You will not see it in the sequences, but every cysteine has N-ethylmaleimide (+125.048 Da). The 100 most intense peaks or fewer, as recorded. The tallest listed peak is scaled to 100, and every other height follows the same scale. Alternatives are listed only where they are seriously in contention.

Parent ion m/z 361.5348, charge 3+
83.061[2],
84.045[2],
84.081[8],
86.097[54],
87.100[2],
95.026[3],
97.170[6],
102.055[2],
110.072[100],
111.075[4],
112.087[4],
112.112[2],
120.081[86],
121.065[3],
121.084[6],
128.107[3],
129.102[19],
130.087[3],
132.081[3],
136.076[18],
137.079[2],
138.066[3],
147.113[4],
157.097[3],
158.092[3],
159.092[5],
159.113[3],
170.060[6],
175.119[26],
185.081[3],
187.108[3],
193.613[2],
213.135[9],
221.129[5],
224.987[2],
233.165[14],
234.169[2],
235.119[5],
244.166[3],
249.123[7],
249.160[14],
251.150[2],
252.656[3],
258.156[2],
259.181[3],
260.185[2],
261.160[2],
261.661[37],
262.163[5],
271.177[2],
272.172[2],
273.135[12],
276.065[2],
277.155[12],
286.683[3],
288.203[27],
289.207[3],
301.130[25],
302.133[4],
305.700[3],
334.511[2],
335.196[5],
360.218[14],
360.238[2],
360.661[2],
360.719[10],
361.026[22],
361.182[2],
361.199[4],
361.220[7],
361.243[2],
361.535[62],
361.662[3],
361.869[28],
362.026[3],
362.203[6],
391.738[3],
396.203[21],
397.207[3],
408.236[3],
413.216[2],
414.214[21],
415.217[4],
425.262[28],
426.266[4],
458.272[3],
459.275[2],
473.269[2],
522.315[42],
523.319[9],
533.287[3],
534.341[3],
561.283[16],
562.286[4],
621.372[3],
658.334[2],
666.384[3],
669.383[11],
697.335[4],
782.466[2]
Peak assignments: 175.119 y1 +R, 288.203 y2 +L, 425.262 y3 +H, 213.135 y3 2+, 522.315 y4 +P, 261.661 y4 2+, 669.383 y5 +F, 335.196 y5 2+, 782.466 y6 +L, 391.738 y6 2+, 473.269 y7 2+ +Y, 301.130 b2 +HY, 414.214 b3 +L, 561.283 b4 +F, 658.334 b5 +P, 158.092 y1-NH3, 271.177 y2-NH3, 408.236 y3-NH3, 396.203 b3-H2O, 273.135 a2, 533.287 a4, 361.535 parent 3+, 233.165 LF-CO internal, 235.119 PH internal, 249.160 YL-CO internal, 251.150 HL internal, 261.160 LF internal, 277.155 YL internal, 86.097 imm L/I, 110.072 imm H, 112.087 imm R-NH3, 120.081 imm F, 136.076 imm Y, 87.100 imm L/I isotope, 111.075 imm H isotope, 121.084 imm F isotope, 137.079 imm Y isotope, 234.169 LF-CO internal isotope, 262.163 y4 2+ isotope, 289.207 y2 isotope, 302.133 b2 isotope, 361.869 parent 3+ isotope, 362.203 parent 3+ 2nd isotope, 397.207 b3-H2O isotope, 415.217 b3 isotope, 426.266 y3 isotope, 523.319 y4 isotope, 562.286 b4 isotope
Proposed peptide: HYLFPHLR
Conf.: confident, 99%
Other possibilities: none found
Chemical formula: C53H75N15O10 | Mass error: +0.4 ppm | Bonds covered: 7 of 7 | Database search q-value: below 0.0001 | Precursor neutral mass: 1081.583 Da

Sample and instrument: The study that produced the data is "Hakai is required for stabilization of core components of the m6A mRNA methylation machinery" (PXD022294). The analysed material came from Drosophila melanogaster. Proteolysis was carried out with trypsin. Mass spectrometer: Q Exactive Plus. Fragmentation method: HCD.